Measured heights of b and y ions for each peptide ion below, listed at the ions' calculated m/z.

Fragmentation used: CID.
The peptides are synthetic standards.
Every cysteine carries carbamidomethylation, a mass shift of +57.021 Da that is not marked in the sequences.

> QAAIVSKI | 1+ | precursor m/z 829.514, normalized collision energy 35
(260.197 6.0) <y2>
(271.140 11.0) <b3>
(347.229 33.0) <y3>
(384.224 33.0) <b4>
(446.297 41.0) <y4>
(483.293 64.0) <b5>
(559.381 19.0) <y5>
(570.325 38.0) <b6>
(630.419 22.0) <y6>
(698.420 100.0) <b7>
(701.456 4.0) <y7>

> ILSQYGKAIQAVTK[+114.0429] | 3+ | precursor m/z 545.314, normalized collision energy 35
(227.175 9.0) <b2>
(261.156 7.0) <y1>
(314.207 1.0) <b3>
(330.687 1.0) <y5++>
(362.203 16.0) <y2>
(431.245 3.0) <b8++>
(442.266 1.0) <b4>
(461.272 5.0) <y3>
(487.787 2.0) <b9++>
(515.306 7.0) <y9++>
(532.309 6.0) <y4>
(551.816 1.0) <b10++>
(587.335 6.0) <b11++>
(596.838 5.0) <y10++>
(605.329 2.0) <b5>
(636.869 6.0) <b12++>
(660.367 7.0) <y5>
(687.393 5.0) <b13++>
(704.383 100.0) <y12++>
(760.925 14.0) <y13++>
(861.483 4.0) <b8>
(974.567 1.0) <b9>

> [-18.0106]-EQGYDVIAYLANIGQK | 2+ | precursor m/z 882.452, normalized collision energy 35
(275.171 4.0) <y2>
(297.119 3.0) <b3>
(332.193 27.0) <y3>
(445.277 16.0) <y4>
(460.183 8.0) <b4>
(545.816 1.0) <y10++>
(559.320 77.0) <y5>
(575.210 47.0) <b5>
(630.357 72.0) <y6>
(674.278 78.0) <b6>
(734.396 9.0) <y13++>
(743.441 89.0) <y7>
(762.906 2.0) <y14++>
(787.362 77.0) <b7>
(826.936 1.0) <y15++>
(858.399 75.0) <b8>
(906.504 68.0) <y8>
(977.541 100.0) <y9>
(1021.463 58.0) <b9>
(1090.625 53.0) <y10>
(1134.547 42.0) <b10>
(1189.694 5.0) <y11>
(1205.584 41.0) <b11>
(1304.721 4.0) <y12>
(1319.627 4.0) <b12>
(1432.711 39.0) <b13>
(1489.732 9.0) <b14>
(1617.791 2.0) <b15>

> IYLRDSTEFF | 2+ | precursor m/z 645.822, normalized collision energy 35
(277.155 14.0) <b2>
(313.155 54.0) <y2>
(390.239 2.0) <b3>
(425.227 1.0) <b7++>
(442.197 4.0) <y3>
(489.748 11.0) <b8++>
(507.748 1.0) <y8++>
(543.245 3.0) <y4>
(546.340 9.0) <b4>
(563.282 100.0) <b9++>
(589.280 3.0) <y9++>
(630.277 1.0) <y5>
(661.367 5.0) <b5>
(745.304 3.0) <y6>
(748.399 7.0) <b6>
(849.446 18.0) <b7>
(901.405 8.0) <y7>
(978.489 99.0) <b8>
(1014.489 27.0) <y8>
(1125.557 37.0) <b9>
(1177.552 2.0) <y9>

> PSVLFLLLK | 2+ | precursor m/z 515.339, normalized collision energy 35
(185.092 21.7) <b2>
(243.686 3.3) <y4++>
(260.197 11.7) <y2>
(284.160 23.3) <b3>
(317.220 3.3) <y5++>
(373.281 15.0) <y3>
(397.245 20.0) <b4>
(423.297 11.7) <y7++>
(486.365 35.0) <y4>
(544.313 11.7) <b5>
(633.433 70.0) <y5>
(657.397 10.0) <b6>
(746.517 100.0) <y6>
(770.481 16.7) <b7>
(845.586 95.0) <y7>
(883.565 8.3) <b8>
(932.618 60.0) <y8>

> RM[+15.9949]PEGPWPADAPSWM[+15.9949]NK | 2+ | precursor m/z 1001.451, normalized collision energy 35
(530.239 13.3) <b4>
(778.355 26.7) <y6>
(849.392 100.0) <y7>
(870.393 26.7) <b7>
(928.398 13.3) <b16++>
(964.419 13.3) <y8>
(1132.509 20.0) <y10>
(1153.510 93.3) <b10>
(1224.547 26.7) <b11>
(1472.663 20.0) <y13>

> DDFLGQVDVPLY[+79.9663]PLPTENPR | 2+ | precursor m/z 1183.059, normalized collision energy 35
(491.214 1.0) <b4>
(616.305 1.0) <y5>
(676.294 3.0) <b6>
(713.358 9.0) <y6>
(775.362 8.0) <b7>
(890.389 6.0) <b8>
(923.495 23.0) <y8>
(937.956 3.0) <y16++>
(989.457 36.0) <b9>
(994.498 1.0) <y17++>
(1068.032 1.0) <y18++>
(1086.510 1.0) <b10>
(1125.546 2.0) <y19++>
(1166.524 9.0) <y9>
(1199.594 2.0) <b11>
(1376.661 100.0) <y11>
(1442.624 10.0) <b12>
(1475.729 11.0) <y12>
(1590.756 11.0) <y13>
(1652.761 8.0) <b14>
(1689.825 4.0) <y14>

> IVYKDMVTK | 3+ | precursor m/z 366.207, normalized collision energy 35
(213.160 14.8) <b2>
(375.696 3.7) <b6++>
(442.731 100.0) <y7++>
(492.265 29.6) <y8++>
(619.345 11.1) <b5>

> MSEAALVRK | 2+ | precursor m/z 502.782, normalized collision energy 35
(147.113 3.0) <y1>
(219.080 22.0) <b2>
(258.187 2.0) <y4++>
(293.705 3.0) <y5++>
(303.214 27.0) <y2>
(329.224 9.0) <y6++>
(348.122 19.0) <b3>
(393.745 47.0) <y7++>
(402.282 53.0) <y3>
(419.159 21.0) <b4>
(429.729 12.0) <b8++>
(437.261 89.0) <y8++>
(490.197 11.0) <b5>
(515.366 71.0) <y4>
(586.404 100.0) <y5>
(603.281 9.0) <b6>
(657.441 91.0) <y6>
(702.349 3.0) <b7>
(786.483 49.0) <y7>
(858.450 26.0) <b8>
(873.515 36.0) <y8>

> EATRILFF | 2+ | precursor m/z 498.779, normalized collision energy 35
(166.086 31.0) <y1>
(201.087 2.0) <b2>
(302.135 1.0) <b3>
(313.155 100.0) <y2>
(342.706 2.0) <b6++>
(416.240 32.0) <b7++>
(426.239 6.0) <y3>
(458.236 5.0) <b4>
(539.323 4.0) <y4>
(571.320 6.0) <b5>
(684.404 69.0) <b6>
(695.424 3.0) <y5>
(796.472 2.0) <y6>
(831.472 57.0) <b7>

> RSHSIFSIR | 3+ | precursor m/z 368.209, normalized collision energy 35
(175.119 5.0) <y1>
(191.103 5.0) <b3++>
(234.619 16.0) <b4++>
(244.140 4.0) <b2>
(261.655 5.0) <y4++>
(288.203 4.0) <y2>
(291.161 19.0) <b5++>
(318.197 3.0) <y5++>
(375.235 30.0) <y3>
(381.199 21.0) <b3>
(408.212 2.0) <b7++>
(430.243 2.0) <y7++>
(464.754 2.0) <b8++>
(468.231 15.0) <b4>
(522.303 100.0) <y4>
(581.315 6.0) <b5>
(635.388 6.0) <y5>
(722.420 2.0) <y6>

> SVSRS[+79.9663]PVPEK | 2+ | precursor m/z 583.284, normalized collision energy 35
(187.108 1.0) <b2>
(276.155 3.0) <y2>
(373.208 100.0) <y3>
(397.184 3.0) <b7++>
(430.241 6.0) <b4>
(446.718 3.0) <y7++>
(472.277 3.0) <y4>
(490.234 23.0) <y8++>
(510.232 3.0) <b9++>
(569.329 37.0) <y5>
(597.239 14.0) <b5>
(694.292 1.0) <b6>
(736.328 3.0) <y6>
(793.360 88.0) <b7>
(890.413 1.0) <b8>
(892.429 1.0) <y7>
(979.461 5.0) <y8>
(1019.456 10.0) <b9>

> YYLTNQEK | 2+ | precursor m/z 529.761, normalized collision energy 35
(276.155 1.0) <y2>
(327.134 39.0) <b2>
(366.698 2.0) <y6++>
(404.214 1.0) <y3>
(440.218 10.0) <b3>
(448.230 2.0) <y7++>
(518.257 9.0) <y4>
(541.266 2.0) <b4>
(619.305 36.0) <y5>
(732.389 100.0) <y6>
(783.367 1.0) <b6>
(895.452 5.0) <y7>
(912.410 3.0) <b7>